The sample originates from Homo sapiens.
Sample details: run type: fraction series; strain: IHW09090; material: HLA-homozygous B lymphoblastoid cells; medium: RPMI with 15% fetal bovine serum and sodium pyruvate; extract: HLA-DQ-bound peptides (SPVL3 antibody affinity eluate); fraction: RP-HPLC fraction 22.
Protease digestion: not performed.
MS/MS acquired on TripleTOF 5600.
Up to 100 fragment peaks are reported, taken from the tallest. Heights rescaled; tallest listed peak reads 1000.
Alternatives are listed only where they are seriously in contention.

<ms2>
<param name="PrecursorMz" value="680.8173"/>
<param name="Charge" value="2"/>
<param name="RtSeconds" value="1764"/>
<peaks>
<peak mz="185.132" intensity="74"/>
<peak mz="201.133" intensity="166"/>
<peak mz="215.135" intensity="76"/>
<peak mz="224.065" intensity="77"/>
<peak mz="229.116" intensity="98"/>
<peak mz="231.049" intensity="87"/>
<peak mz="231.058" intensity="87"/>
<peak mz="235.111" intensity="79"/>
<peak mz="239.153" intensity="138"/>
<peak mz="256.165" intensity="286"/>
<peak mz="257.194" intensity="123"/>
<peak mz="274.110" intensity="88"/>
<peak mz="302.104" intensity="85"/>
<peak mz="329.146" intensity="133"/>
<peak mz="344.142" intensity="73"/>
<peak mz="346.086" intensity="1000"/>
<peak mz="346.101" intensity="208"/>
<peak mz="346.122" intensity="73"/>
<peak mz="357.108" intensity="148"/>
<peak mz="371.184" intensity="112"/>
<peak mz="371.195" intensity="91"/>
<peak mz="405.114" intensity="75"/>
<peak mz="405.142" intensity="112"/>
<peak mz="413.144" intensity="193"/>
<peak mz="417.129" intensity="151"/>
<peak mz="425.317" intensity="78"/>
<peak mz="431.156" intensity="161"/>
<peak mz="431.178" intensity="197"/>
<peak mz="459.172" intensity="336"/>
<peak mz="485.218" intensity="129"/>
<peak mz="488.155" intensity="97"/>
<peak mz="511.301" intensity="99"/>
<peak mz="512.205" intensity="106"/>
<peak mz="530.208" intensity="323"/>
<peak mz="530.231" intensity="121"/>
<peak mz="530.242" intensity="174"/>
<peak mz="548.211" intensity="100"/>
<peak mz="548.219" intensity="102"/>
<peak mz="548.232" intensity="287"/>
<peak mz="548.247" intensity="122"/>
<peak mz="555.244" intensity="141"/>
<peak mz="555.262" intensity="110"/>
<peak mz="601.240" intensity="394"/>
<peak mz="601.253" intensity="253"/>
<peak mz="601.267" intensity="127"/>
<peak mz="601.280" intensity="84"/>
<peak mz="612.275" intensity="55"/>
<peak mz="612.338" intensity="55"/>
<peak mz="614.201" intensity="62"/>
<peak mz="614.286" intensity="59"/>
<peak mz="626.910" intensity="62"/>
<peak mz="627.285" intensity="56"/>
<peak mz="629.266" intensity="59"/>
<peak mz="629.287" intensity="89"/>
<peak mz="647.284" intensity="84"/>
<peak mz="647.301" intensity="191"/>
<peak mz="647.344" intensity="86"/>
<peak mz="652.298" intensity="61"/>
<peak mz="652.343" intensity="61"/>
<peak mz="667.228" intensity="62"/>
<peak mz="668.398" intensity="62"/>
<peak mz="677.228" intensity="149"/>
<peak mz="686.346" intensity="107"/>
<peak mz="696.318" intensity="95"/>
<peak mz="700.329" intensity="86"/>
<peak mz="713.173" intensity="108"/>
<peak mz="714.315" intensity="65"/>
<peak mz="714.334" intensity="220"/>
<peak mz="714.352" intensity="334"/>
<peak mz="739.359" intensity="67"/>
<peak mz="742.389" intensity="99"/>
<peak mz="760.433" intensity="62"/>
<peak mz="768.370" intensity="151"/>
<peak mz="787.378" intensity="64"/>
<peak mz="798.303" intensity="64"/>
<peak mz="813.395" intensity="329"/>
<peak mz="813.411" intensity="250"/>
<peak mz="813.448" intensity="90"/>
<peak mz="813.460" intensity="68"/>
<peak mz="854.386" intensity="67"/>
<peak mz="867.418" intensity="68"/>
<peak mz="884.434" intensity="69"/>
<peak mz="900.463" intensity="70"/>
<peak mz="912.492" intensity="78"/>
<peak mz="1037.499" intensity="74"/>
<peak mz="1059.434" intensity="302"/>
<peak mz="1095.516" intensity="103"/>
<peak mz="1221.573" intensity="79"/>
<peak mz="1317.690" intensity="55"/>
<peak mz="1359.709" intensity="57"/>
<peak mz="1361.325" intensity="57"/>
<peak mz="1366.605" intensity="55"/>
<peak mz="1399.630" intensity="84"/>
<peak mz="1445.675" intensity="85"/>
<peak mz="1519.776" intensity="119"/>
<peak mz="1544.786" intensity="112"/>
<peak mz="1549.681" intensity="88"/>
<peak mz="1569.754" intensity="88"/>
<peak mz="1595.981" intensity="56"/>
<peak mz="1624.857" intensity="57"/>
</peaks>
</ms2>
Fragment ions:
  231.058 b(2)
  256.165 int IAA
  329.146 int VDN
  344.142 int DDI
  346.086 b(3)
  431.156 y(5)-H2O
  431.178 a(4)
  459.172 b(4)
  512.205 b(5)-H2O
  530.208 b(5)
  530.231 y(6)-H2O
  548.232 y(6)
  601.240 b(6)
  629.287 y(7)-H2O
  647.301 y(7)
  696.318 b(7)-H2O
  714.334 b(7)
  813.395 b(8)
  813.411 y(9)-H2O
  884.434 y(10)-H2O
Best match: DDDIAALVVDNGSG
Conf.: 99%
Runners-up: none close
Mods: none | Explained intensity: 37% | Protein: Actin, cytoplasmic 1 (ACTB, P60709) | Protein positions: 2-15 | Organism: Homo sapiens | Measured neutral mass: 1359.620 Da